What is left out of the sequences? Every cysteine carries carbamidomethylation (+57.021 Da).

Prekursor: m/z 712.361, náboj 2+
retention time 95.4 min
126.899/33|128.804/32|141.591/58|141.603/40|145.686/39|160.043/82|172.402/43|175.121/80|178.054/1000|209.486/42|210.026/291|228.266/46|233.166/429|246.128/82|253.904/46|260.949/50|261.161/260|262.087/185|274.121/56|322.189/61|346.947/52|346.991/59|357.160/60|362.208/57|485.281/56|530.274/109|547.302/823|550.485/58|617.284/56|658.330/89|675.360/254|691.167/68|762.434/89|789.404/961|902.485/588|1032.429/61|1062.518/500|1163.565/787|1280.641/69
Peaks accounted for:
| m/z | ion |
|---|---|
| 175.121 | y_1+ |
| 322.189 | y_2+ |
| 547.302 | y_4+ |
| 675.360 | y_5+ |
| 789.404 | y_6+ |
| 902.485 | y_7+ |
| 1062.518 | y_8+ |
| 1163.565 | y_9+ |
| 261.161 | b_2+ |
| 362.208 | b_3+ |
| 530.274 | y_4-NH3+ |
| 658.330 | y_5-NH3+ |
| 233.166 | a_2+ |
| 246.128 | int CI-CO |
| 262.087 | int TC |
| 274.121 | int CI |
Shortlist:
1) FLTCINQPQFR	confident, 99%
Mods: only the fixed ones | Elemental formula: C64H98N18O17S | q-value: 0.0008 | Taxon: Homo sapiens | Neutral mass: 1422.707 Da | Termini: one end was not made by the enzyme

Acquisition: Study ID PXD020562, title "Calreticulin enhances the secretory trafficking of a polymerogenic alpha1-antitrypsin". organism=Homo sapiens. Cleaved with trypsin. MS2 fragmentation method: HCD.